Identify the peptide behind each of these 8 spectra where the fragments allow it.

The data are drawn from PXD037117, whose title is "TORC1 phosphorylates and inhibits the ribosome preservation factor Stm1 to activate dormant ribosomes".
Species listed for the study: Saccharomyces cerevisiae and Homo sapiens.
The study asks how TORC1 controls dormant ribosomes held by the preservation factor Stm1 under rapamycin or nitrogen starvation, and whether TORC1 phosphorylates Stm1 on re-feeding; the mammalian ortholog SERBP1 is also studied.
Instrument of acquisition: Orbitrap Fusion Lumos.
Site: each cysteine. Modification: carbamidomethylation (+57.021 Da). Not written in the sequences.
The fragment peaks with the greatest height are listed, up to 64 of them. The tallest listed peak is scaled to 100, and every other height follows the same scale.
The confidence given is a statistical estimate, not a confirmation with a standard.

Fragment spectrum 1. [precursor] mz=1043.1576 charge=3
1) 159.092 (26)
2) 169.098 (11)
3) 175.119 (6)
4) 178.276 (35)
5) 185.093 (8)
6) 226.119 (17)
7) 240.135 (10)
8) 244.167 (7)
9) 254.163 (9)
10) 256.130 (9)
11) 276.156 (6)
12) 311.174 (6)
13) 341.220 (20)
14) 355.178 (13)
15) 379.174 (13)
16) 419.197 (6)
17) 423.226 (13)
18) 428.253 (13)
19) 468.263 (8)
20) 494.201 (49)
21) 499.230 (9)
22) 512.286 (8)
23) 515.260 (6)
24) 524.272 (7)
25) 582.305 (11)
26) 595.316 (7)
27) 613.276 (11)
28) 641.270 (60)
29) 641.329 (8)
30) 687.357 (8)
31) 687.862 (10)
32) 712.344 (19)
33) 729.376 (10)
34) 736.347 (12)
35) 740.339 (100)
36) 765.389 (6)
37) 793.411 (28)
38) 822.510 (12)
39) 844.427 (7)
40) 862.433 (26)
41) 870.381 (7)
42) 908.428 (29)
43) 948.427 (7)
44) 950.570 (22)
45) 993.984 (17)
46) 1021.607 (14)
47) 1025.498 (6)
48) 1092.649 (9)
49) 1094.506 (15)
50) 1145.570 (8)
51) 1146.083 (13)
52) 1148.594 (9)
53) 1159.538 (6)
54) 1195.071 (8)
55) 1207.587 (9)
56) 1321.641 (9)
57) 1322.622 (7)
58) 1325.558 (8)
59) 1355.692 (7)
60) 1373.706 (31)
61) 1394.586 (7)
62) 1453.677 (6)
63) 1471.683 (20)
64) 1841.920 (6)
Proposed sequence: [Acetyl]-AQHDFVPAWLNFSTPQSAKS[Phospho]PTATFEK, very high
Error: +0.7 ppm
Neutral mass: 3126.451 Da
Peak labels: 159.09 -> imm W, 169.10 -> internal-PA, 226.12 -> internal-PQ, 276.16 -> y2, 355.18 -> internal-PAW, 379.17 -> b3, 419.20 -> b7(2+), 423.23 -> y3, 468.26 -> internal-PAWL, 494.20 -> b4, 499.23 -> internal-HDFV, 512.29 -> internal-PQSAK, 524.27 -> y4, 582.31 -> internal-PAWLN, 595.32 -> y5, 613.28 -> a5, 641.27 -> b5, 687.36 -> y13-H3PO4(2+), 687.86 -> y13-H3PO4(2+) isotope, 712.34 -> a6, 729.38 -> internal-PAWLNF, 736.35 -> y13(2+), 740.34 -> b6, 793.41 -> y7, 862.43 -> y8-H3PO4, 908.43 -> b8, 1094.51 -> b9, 1145.57 -> y21-H3PO4(2+), 1146.08 -> y21-H3PO4(2+) isotope, 1148.59 -> y11-H3PO4, 1159.54 -> y10, 1207.59 -> b10, 1321.64 -> b11, 1373.71 -> y13-H3PO4, 1453.68 -> y13-H2O, 1471.68 -> y13

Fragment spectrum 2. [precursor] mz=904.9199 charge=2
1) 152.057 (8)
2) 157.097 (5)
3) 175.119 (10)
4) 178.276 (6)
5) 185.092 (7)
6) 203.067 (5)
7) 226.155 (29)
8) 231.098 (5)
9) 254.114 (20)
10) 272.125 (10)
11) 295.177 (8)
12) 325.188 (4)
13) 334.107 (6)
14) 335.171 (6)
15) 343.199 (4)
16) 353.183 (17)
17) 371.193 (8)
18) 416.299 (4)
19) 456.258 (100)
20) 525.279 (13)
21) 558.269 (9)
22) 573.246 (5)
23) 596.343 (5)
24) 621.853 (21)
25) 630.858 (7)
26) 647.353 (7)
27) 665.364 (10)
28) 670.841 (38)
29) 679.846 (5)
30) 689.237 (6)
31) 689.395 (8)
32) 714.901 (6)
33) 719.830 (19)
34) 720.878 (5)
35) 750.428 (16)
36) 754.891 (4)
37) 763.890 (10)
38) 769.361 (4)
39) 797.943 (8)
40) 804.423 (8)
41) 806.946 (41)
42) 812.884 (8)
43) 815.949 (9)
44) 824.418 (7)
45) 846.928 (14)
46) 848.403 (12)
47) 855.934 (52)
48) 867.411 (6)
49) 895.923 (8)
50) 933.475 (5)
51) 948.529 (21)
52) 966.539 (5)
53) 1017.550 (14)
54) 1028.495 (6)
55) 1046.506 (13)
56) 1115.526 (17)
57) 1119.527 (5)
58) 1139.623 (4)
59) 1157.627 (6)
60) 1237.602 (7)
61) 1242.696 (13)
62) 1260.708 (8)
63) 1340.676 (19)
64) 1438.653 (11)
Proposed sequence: SPSVPKS[Phospho]PTPKS[Phospho]PPSR, very high
Error: -1.0 ppm
Neutral mass: 1807.825 Da
Peak labels: 157.10 -> a2, 175.12 -> y1, 185.09 -> b2, 226.16 -> internal-PK, 254.11 -> b3-H2O, 272.13 -> b3, 343.20 -> a4, 353.18 -> b4-H2O, 371.19 -> b4, 456.26 -> y4, 525.28 -> y5-H3PO4, 558.27 -> y10-H3PO4(2+), 596.34 -> b6, 665.36 -> b7-H3PO4, 670.84 -> y12-H3PO4(2+), 719.83 -> y12(2+), 750.43 -> y7-H3PO4, 763.89 -> y14-H3PO4(2+), 769.36 -> y13(2+), 812.88 -> y14(2+), 848.40 -> y7, 855.93 -> precursor-H3PO4(2+), 895.92 -> precursor-H2O(2+), 948.53 -> y9-H3PO4, 1028.50 -> y9-H2O, 1046.51 -> y9, 1115.53 -> y10-H3PO4, 1340.68 -> y12-H3PO4, 1438.65 -> y12

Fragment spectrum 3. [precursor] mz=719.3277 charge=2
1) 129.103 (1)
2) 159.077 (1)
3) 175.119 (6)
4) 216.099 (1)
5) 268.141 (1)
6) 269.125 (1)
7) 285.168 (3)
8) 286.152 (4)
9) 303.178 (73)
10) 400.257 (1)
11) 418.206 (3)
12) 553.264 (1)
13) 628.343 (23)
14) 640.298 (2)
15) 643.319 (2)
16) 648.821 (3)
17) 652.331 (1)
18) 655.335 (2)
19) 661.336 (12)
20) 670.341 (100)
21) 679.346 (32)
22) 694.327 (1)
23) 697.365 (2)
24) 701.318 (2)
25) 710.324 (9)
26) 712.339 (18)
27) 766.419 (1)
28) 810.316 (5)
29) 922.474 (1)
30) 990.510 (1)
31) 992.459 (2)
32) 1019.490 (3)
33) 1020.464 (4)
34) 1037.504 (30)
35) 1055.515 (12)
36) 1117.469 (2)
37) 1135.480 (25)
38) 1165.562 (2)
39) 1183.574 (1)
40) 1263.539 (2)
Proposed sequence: unidentified
Neutral mass: 1436.641 Da

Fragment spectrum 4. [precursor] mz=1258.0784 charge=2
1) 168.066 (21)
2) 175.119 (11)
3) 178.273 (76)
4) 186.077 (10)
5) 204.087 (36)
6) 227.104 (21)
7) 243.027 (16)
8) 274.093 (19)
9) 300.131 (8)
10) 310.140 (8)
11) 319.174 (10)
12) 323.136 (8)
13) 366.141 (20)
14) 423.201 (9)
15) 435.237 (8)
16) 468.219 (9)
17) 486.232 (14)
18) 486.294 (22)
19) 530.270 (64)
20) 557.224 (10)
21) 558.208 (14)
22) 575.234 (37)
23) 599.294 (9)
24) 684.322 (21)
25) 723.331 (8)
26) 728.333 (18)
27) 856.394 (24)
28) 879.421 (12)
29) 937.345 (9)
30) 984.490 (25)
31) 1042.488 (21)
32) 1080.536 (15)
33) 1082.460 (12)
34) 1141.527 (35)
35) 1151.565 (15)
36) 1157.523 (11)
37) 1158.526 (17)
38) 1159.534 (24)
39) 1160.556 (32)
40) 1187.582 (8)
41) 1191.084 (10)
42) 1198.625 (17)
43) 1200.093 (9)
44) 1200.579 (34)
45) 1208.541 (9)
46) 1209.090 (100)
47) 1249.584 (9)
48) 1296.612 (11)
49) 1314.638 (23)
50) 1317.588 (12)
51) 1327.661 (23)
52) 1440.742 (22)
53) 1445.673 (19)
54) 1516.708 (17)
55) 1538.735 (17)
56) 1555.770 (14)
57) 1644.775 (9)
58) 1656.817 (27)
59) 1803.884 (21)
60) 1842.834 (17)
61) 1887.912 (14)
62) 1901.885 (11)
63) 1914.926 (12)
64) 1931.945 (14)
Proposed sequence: GGGQSVQFTDIETLKQES[Phospho]PNGSR, very high
Error: +1.4 ppm
Neutral mass: 2514.142 Da
Peak labels: 175.12 -> y1, 300.13 -> b4, 319.17 -> y3, 468.22 -> b6-H2O, 486.23 -> b6, 530.27 -> y5, 599.29 -> y6-H3PO4, 728.33 -> y7-H3PO4, 856.39 -> y8-H3PO4, 937.35 -> y8-NH3, 984.49 -> y9-H3PO4, 1082.46 -> y9, 1198.63 -> y11-H3PO4, 1209.09 -> precursor-H3PO4(2+), 1327.66 -> y12-H3PO4, 1440.74 -> y13-H3PO4, 1538.74 -> y13, 1555.77 -> y14-H3PO4, 1656.82 -> y15-H3PO4, 1803.88 -> y16-H3PO4, 1887.91 -> b18-H3PO4, 1901.89 -> y16, 1931.95 -> y17-H3PO4

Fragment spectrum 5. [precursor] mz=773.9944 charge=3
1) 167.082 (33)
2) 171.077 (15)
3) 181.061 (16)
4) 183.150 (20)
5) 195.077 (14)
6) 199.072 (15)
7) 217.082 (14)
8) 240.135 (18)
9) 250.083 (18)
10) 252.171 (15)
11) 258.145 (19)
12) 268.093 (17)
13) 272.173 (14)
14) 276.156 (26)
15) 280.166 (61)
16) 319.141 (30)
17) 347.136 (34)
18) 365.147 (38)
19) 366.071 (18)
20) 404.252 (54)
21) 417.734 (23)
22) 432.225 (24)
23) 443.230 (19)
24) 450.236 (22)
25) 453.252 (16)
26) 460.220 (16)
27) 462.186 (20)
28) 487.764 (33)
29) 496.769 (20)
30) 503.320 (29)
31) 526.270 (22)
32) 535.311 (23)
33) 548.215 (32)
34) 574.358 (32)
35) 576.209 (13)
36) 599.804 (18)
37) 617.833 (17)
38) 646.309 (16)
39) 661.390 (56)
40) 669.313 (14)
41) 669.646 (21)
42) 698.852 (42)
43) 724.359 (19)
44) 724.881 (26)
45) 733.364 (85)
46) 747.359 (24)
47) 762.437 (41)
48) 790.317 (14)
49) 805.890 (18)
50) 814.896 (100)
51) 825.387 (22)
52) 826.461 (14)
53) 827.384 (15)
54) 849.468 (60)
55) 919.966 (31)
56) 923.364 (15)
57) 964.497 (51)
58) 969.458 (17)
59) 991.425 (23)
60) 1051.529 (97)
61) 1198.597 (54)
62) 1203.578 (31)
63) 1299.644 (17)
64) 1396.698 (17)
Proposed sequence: ESS[Phospho]PLYS[Phospho]PTFSDSTSAVKEK, high; alternatively ES[Phospho]SPLYS[Phospho]PTFSDSTSAVKEK, very low
The peaks do not settle the modification site.
Error: +0.7 ppm
Neutral mass: 2318.961 Da
Peak labels (top candidate): 199.07 -> b2-H2O, 217.08 -> b2, 258.15 -> y2-H2O, 276.16 -> y2, 366.07 -> b3-H2O, 404.25 -> y3, 503.32 -> y4, 526.27 -> y10(2+), 574.36 -> y5, 576.21 -> b5-H2O, 599.80 -> y11(2+), 646.31 -> y17(3+), 661.39 -> y6, 698.85 -> y13(2+), 733.36 -> y14-H3PO4(2+), 762.44 -> y7, 814.90 -> y15-H3PO4(2+), 849.47 -> y8, 919.97 -> y17-H3PO4(2+), 923.36 -> b8-H3PO4, 964.50 -> y9, 1051.53 -> y10, 1198.60 -> y11, 1299.64 -> y12, 1396.70 -> y13

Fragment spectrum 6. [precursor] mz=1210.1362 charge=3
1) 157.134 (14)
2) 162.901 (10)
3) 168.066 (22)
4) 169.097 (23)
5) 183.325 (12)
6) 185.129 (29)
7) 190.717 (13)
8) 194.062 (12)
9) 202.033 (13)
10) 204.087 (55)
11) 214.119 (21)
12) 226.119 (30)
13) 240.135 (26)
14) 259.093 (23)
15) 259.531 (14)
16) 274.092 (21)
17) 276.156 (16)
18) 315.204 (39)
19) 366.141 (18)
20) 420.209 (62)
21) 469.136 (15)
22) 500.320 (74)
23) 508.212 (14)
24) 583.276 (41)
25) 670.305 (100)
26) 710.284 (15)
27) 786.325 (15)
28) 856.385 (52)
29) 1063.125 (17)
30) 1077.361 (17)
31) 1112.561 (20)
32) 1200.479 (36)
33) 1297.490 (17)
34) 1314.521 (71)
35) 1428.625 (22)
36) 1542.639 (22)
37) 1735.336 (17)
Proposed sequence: not identified
Neutral mass: 3627.387 Da

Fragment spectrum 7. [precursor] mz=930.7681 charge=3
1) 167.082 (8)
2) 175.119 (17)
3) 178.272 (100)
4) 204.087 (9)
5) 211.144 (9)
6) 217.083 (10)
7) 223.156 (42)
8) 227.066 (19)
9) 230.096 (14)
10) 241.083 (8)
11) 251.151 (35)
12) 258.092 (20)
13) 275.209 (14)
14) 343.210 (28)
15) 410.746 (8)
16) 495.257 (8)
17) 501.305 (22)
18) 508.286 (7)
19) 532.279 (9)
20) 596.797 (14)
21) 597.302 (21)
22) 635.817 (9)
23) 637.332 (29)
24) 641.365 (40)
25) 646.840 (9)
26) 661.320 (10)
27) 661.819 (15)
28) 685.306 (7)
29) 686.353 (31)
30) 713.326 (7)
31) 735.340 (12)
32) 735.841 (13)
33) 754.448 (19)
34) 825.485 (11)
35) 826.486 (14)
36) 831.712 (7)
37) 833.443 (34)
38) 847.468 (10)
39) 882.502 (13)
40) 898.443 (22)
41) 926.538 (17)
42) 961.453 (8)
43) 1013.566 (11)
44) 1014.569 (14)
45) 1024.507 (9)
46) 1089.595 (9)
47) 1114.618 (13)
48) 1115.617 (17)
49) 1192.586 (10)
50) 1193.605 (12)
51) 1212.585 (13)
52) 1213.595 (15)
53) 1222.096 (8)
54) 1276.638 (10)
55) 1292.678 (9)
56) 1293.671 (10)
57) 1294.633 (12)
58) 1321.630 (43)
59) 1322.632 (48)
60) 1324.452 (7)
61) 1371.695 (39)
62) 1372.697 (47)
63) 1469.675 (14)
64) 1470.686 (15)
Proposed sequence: HIKEEPLSEEEPCTSTAIAS[Phospho]PEKK, very high
Error: -0.2 ppm
Neutral mass: 2789.282 Da
Peak labels: 211.14 -> internal-PL, 217.08 -> internal-SE, 223.16 -> a2, 230.10 -> internal-PC-CO, 251.15 -> b2, 258.09 -> internal-PC, 275.21 -> y2, 501.31 -> y4, 508.29 -> b4, 532.28 -> b9(2+), 596.80 -> b10(2+), 637.33 -> b5, 641.37 -> y6-H3PO4, 661.32 -> b11(2+), 661.82 -> b11(2+) isotope, 685.31 -> internal-PLSEEE, 686.35 -> y13-H3PO4(2+), 735.34 -> y13(2+), 735.84 -> y13(2+) isotope, 754.45 -> y7-H3PO4, 825.49 -> y8-H3PO4, 847.47 -> b7, 926.54 -> y9-H3PO4, 1013.57 -> y10-H3PO4, 1014.57 -> y10-H3PO4 isotope, 1024.51 -> y9, 1114.62 -> y11-H3PO4, 1115.62 -> y11-H3PO4 isotope, 1192.59 -> b10, 1193.61 -> b10 isotope, 1212.59 -> y11, 1213.60 -> y11 isotope, 1321.63 -> b11, 1322.63 -> b11 isotope, 1371.70 -> y13-H3PO4, 1372.70 -> y13-H3PO4 isotope, 1469.68 -> y13, 1470.69 -> y13 isotope

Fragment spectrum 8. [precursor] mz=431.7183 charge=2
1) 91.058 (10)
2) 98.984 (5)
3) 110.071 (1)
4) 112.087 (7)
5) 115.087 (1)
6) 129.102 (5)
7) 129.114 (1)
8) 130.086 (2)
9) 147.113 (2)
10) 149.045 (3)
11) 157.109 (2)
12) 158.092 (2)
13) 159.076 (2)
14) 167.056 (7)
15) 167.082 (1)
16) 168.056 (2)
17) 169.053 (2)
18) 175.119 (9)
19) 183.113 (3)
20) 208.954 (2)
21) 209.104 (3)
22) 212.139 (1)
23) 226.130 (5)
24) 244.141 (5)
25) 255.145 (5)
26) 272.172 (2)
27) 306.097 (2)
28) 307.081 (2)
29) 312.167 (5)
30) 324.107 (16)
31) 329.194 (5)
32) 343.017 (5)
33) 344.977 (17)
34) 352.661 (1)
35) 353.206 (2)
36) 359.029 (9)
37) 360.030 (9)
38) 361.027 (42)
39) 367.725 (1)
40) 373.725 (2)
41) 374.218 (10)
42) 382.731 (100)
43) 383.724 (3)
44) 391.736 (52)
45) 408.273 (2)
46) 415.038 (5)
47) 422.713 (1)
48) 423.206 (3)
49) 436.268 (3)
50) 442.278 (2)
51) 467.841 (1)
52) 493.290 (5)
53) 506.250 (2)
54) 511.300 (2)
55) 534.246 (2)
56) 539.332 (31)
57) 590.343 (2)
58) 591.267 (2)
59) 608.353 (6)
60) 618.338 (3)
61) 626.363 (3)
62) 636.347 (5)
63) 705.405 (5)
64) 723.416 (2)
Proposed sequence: S[Phospho]RPGIPR, moderate; alternatively S[Phospho]RPIGPR, very low
The peaks leave doubt about the order of one residue pair.
Neutral mass: 861.422 Da
Peak labels (top candidate): 112.09 -> imm R-NH3, 129.11 -> imm R, 157.11 -> y1-H2O, 158.09 -> y1-NH3, 175.12 -> y1, 226.13 -> b2-H3PO4, 255.15 -> y2-NH3, 272.17 -> y2, 306.10 -> b2-H2O, 307.08 -> b2-NH3, 324.11 -> b2, 382.73 -> precursor-H3PO4(2+), 422.71 -> precursor-H2O(2+), 423.21 -> precursor-NH3(2+), 442.28 -> y4, 493.29 -> b5-H3PO4, 539.33 -> y5, 590.34 -> b6-H3PO4, 591.27 -> b5